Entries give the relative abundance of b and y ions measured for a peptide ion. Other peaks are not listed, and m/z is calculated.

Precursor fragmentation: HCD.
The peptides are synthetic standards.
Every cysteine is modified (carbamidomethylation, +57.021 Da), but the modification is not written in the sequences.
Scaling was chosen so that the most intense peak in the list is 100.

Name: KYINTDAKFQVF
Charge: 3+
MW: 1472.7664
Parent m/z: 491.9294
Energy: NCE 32
mass  Rel. Int.  Ion
166.086  100  y1
265.155  4  y2
292.166  5  b2
405.250  7  b3
519.293  7  b4
541.287  6  b9^2
605.317  9  b10^2
620.340  7  b5
735.367  12  b6
806.404  22  b7
934.499  4  b8
$$$$

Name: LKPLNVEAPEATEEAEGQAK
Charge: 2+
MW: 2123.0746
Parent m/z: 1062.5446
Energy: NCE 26
mass  Rel. Int.  Ion
242.186  6  b2
403.230  8  y4
603.310  6  y6
665.434  5  b6
732.352  5  y7
794.477  5  b7
865.514  19  b8
941.955  100  y18^2
962.443  7  y9
1006.003  6  y19^2
1033.480  9  y10
1259.575  64  y12
1330.612  29  y13
1459.655  35  y14
1558.723  14  y15
1672.766  6  y16
$$$$

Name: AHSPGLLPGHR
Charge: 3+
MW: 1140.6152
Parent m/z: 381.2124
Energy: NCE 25
mass  Rel. Int.  Ion
175.119  7  y1
209.103  7  b2
233.630  54  y4^2
282.150  2  b6^2
290.172  3  y5^2
296.135  9  b3
312.178  3  y2
338.692  1  b7^2
369.199  12  y3
423.751  1  y8^2
450.210  9  b5
466.252  100  y4
563.294  47  b6
579.336  3  y5
676.378  7  b7
$$$$

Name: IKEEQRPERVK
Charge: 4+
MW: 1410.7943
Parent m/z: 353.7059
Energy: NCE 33
mass  Rel. Int.  Ion
147.113  5  y1
246.181  3  y2
314.692  6  y5^2
390.879  3  y9^3
392.719  20  b6^2
402.282  6  y3
433.577  3  y10^3
456.772  35  y7^2
521.294  32  y8^2
531.325  4  y4
585.815  100  y9^2
628.378  32  y5
$$$$

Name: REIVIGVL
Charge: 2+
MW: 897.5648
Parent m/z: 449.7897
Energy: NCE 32
mass  Rel. Int.  Ion
132.102  28  y1
231.170  3  y2
249.655  1  b4^2
286.151  1  b2
306.197  1  b5^2
334.708  2  b6^2
399.235  3  b3
498.303  27  b4
611.388  10  b5
668.409  100  b6
767.477  27  b7
$$$$

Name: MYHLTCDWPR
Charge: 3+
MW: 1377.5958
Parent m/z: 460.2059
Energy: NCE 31
mass  Rel. Int.  Ion
136.589  7  y2^2
175.119  52  y1
229.629  3  y3^2
272.172  100  y2
273.131  9  b4^2
287.143  3  y4^2
295.111  3  b2
323.655  4  b5^2
367.158  5  y5^2
432.170  52  b3
458.251  93  y3
542.753  14  y8^2
545.254  19  b4
573.278  51  y4
624.285  8  y9^2
646.302  11  b5
733.309  26  y5
806.332  2  b6
834.356  20  y6
921.359  11  b7
947.440  27  y7
$$$$

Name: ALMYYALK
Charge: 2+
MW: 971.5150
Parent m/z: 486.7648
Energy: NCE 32
mass  Rel. Int.  Ion
147.113  28  y1
185.128  54  b2
260.197  34  y2
316.169  4  b3
331.234  29  y3
394.704  1  y6^2
451.246  4  y7^2
479.232  5  b4
494.297  35  y4
642.296  6  b5
657.361  43  y5
788.401  100  y6
901.485  6  y7
$$$$

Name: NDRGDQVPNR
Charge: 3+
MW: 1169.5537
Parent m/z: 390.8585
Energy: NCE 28
mass  Rel. Int.  Ion
175.119  12  y1
193.611  14  y3^2
279.617  3  b5^2
289.162  5  y2
343.646  4  b6^2
386.215  100  y3
485.283  4  y4
528.763  3  y9^2
558.227  15  b5
686.285  47  b6
785.354  3  b7
$$$$

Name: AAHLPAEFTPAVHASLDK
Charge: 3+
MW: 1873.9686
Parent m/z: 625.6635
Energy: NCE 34
mass  Rel. Int.  Ion
143.081  1  b2
147.113  11  y1
245.642  1  b5^2
280.140  100  b3
335.680  7  y6^2
345.682  3  b7^2
375.224  4  y3
385.214  3  y7^2
393.224  41  b4
419.216  3  b8^2
420.732  2  y8^2
462.256  9  y4
469.259  28  y9^2
490.277  2  b5
518.267  3  b10^2
519.783  3  y10^2
533.293  15  y5
561.314  6  b6
593.317  1  y11^2
657.838  1  y12^2
670.352  24  y6
690.357  20  b7
693.357  1  y13^2
741.883  8  y14^2
769.420  11  y7
798.425  1  y15^2
837.425  10  b8
840.457  9  y8
937.510  49  y9
1038.558  7  y10
1106.563  2  b11
1185.626  5  y11
1205.631  1  b12
1314.669  2  y12
1385.706  2  y13
$$$$

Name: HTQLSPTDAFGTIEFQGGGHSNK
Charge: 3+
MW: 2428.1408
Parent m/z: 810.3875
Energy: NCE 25
mass  Rel. Int.  Ion
147.113  6  y1
239.114  39  b2
348.188  13  y3
440.712  13  b8^2
466.223  26  y9^2
476.230  29  b9^2
480.257  30  b4
485.247  6  y4
530.744  8  y10^2
549.764  29  b10^2
567.289  34  b5
578.275  22  b11^2
587.286  10  y11^2
599.290  24  y6
628.799  42  b12^2
637.810  12  y12^2
656.311  68  y7
666.321  21  y13^2
739.855  12  y14^2
749.862  11  b14^2
775.373  8  y15^2
784.370  41  y8
880.416  30  b8
931.438  81  y9
931.937  27  y18^2
951.453  63  b9
975.453  36  y19^2
1031.995  12  y20^2
1041.487  12  b20^2
1060.481  100  y10
1085.003  8  b21^2
1096.024  42  y21^2
1098.521  30  b10
1142.025  9  b22^2
1146.548  11  y22^2
1155.543  8  b11
1173.565  37  y11
1256.591  25  b12
1331.634  39  y13
1369.675  9  b13
$$$$

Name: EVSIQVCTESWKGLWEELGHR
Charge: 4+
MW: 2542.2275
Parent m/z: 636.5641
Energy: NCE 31
mass  Rel. Int.  Ion
175.119  50  y1
229.118  50  b2
369.199  59  y3
463.728  37  y7^2
482.283  44  y4
548.780  16  y9^2
611.326  52  y5
629.965  73  y15^3
662.988  45  y16^3
705.674  36  y17^3
749.383  66  y12^2
813.905  46  y13^2
864.429  77  y14^2
926.448  70  y7
944.444  100  y15^2
993.978  40  y16^2
1058.007  24  y17^2
1096.553  23  y9
$$$$

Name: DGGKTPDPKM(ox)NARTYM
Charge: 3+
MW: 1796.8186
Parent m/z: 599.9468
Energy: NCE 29
mass  Rel. Int.  Ion
150.058  2  y1
173.056  1  b2
230.077  1  b3
358.172  6  b4
459.220  10  b5
515.744  3  y8^2
522.245  1  b10^2
556.273  5  b6
564.270  100  y9^2
570.270  1  y4
641.308  1  y5
670.310  3  y11^2
671.299  45  b7
720.834  3  y12^2
755.350  4  y6
902.386  6  y7
1030.481  1  y8
$$$$

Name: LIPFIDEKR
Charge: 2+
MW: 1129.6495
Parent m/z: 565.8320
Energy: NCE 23
mass  Rel. Int.  Ion
175.119  1  y1
227.175  6  b2
303.214  1  y2
324.228  1  b3
404.222  1  y6^2
432.257  1  y3
452.748  100  y7^2
471.297  1  b4
509.290  1  y8^2
547.283  1  y4
584.381  1  b5
660.367  2  y5
807.436  1  y6
828.450  1  b7
904.489  16  y7
$$$$